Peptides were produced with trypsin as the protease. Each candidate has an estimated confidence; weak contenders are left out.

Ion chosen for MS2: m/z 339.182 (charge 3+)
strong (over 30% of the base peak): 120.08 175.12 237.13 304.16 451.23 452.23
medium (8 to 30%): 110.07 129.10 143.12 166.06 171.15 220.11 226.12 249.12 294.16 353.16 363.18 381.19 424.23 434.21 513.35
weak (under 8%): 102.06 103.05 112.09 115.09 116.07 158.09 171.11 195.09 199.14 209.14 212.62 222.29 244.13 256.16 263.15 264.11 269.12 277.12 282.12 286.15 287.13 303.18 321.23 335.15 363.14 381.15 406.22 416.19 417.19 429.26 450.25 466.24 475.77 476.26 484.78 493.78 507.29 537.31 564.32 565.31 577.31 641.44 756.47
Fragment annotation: 175.12 is y1 +R, 304.16 is y2 +E, 451.23 is y3 +F, 226.12 is y3++, 564.32 is y4 +I, 237.13 is b2 +VH, 294.16 is b3 +G, 381.19 is b4 +S, 452.23 is b5 +A, 565.31 is b6 +I, 158.09 is y1-NH3, 286.15 is y2-H2O, 287.13 is y2-NH3, 363.18 is b4-H2O, 434.21 is b5-H2O, 209.14 is a2, 424.23 is a5, 537.31 is a6, 195.09 is int HG, 249.12 is int FE-CO, 264.11 is int HGS-H2O, 277.12 is int FE, 282.12 is int HGS, 353.16 is int HGSA, 102.06 is E immonium, 110.07 is H immonium, 112.09 is R-NH3 immonium, 120.08 is F immonium
Match: VHGSAIFER
Assignment confidence: very strong, 99%
Alternatives: none close
Modified residues: none
Calculated monoisotopic mass: 1014.5247 Da
Bonds covered: 7 of 8
Neutral mass: 1014.524 Da
Apparently also in the isolation window: VVGLQTDKPLKR (4+, m/z 339.21): 199.14 is b2, 256.16 is b3, 513.35 is y4, 641.44 is y5, 756.47 is y6